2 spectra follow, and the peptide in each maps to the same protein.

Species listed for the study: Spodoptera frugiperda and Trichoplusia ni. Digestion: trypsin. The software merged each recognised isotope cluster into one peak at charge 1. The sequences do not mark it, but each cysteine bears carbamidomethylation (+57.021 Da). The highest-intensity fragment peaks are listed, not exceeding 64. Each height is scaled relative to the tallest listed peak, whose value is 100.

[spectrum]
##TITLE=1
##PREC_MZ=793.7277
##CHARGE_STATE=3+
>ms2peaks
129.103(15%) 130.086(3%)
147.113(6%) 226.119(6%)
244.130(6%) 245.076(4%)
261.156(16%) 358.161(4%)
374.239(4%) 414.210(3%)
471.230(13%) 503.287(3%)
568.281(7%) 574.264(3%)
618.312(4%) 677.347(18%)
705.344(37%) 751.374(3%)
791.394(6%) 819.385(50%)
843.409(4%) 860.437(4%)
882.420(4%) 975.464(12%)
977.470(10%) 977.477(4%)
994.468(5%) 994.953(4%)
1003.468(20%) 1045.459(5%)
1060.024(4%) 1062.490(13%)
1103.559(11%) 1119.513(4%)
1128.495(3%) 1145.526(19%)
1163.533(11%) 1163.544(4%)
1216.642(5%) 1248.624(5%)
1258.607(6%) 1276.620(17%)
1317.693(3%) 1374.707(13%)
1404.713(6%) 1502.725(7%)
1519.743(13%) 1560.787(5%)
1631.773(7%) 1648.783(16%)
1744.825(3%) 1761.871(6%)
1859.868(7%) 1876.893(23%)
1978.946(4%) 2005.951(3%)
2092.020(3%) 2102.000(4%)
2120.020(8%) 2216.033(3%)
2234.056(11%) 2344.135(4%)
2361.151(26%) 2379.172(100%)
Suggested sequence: REGAGPHNWGTLKDEIDELNK
Match confidence: confident, 99%
Alternative assignments: n/a
Peak identities:
ion	m/z
y(1)	147.11
y(2)	261.16
y(3)	374.24
y(4)	503.29
y(5)	618.31
y(7)	860.44
y(8)	975.46
y(9)	1103.56
y(10)	1216.64
y(11)	1317.69
y(12)	1374.71
y(13)	1560.79
b(4)	414.21
b(5)	471.23
b(6)	568.28
b(7)	705.34
b(8)	819.39
b(10)	1062.49
b(11)	1163.53
b(12)	1276.62
b(13)	1404.71
b(14)	1519.74
b(15)	1648.78
b(16)	1761.87
b(17)	1876.89
b(18)	2005.95
b(18) 2+	1003.47
b(19) 2+	1060.02
y(1)-H2O	129.10
y(1)-NH3	130.09
y(2)-NH3	244.13
y(7)-NH3	843.41
b(10)-NH3	1045.46
b(11)-H2O	1145.53
b(12)-H2O	1258.61
b(14)-NH3	1502.73
b(14)-H2O 2+	751.37
b(15)-NH3	1631.77
b(16)-NH3	1744.83
b(17)-NH3	1859.87
b(18)-H2O 2+	994.47
b(18)-NH3 2+	994.95
b(19)-NH3	2102.00
b(20)-NH3	2216.03
a(7)	677.35
a(8)	791.39
a(12)	1248.62
parent	2379.17
int AGP	226.12
int DE	245.08
int DEI	358.16

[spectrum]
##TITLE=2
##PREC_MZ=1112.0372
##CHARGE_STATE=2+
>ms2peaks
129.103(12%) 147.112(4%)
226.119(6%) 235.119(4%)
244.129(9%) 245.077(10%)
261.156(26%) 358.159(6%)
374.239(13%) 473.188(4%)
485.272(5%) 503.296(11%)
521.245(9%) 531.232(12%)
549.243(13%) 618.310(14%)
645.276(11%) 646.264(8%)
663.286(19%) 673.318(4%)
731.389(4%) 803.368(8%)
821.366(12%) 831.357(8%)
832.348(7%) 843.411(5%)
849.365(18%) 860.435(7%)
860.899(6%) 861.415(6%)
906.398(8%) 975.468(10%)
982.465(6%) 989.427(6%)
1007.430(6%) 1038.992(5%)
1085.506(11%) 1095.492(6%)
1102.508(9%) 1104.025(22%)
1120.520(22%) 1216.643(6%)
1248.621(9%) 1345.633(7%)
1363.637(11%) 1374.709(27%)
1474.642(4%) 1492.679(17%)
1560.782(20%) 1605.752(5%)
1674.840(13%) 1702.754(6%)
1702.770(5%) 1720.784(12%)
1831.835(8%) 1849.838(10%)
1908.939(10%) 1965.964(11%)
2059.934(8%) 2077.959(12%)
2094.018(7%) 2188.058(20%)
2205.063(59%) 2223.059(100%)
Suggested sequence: EGAGPHNWGTLKDEIDELNK
Match confidence: confident, 99%
Alternative assignments: n/a
Peak identities:
ion	m/z
y(1)	147.11
y(2)	261.16
y(3)	374.24
y(5)	618.31
y(6)	731.39
y(7)	860.44
y(8)	975.47
y(10)	1216.64
y(12)	1374.71
y(13)	1560.78
y(14)	1674.84
y(16)	1908.94
y(17)	1965.96
y(19)	2094.02
b(6)	549.24
b(7)	663.29
b(8)	849.37
b(9)	906.40
b(10)	1007.43
b(11)	1120.52
b(12)	1248.62
b(13)	1363.64
b(14)	1492.68
b(15)	1605.75
b(16)	1720.78
b(16) 2+	860.90
b(17)	1849.84
b(19) 2+	1038.99
y(1)-H2O	129.10
y(2)-NH3	244.13
y(4)-H2O	485.27
y(7)-NH3	843.41
b(6)-H2O	531.23
b(7)-H2O	645.28
b(7)-NH3	646.26
b(8)-H2O	831.36
b(8)-NH3	832.35
b(10)-H2O	989.43
b(11)-H2O	1102.51
b(13)-H2O	1345.63
b(13)-H2O 2+	673.32
b(16)-H2O	1702.77
b(17)-H2O	1831.84
b(19)-NH3	2059.93
a(6)	521.25
a(8)	821.37
parent	2223.06
int AGP	226.12
int PH	235.12
int DE	245.08
int DEI	358.16
int DEID	473.19

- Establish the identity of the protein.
  Plasminogen activator inhibitor 1 RNA-binding protein-like (LOC113508773, A0A7E5X365, Trichoplusia ni).

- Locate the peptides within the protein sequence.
  REGAGPHNWGTLKDEIDELNK (193-213), EGAGPHNWGTLKDEIDELNK (194-213).

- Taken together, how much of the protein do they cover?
  Together they cover 21 out of 386 residues (5%).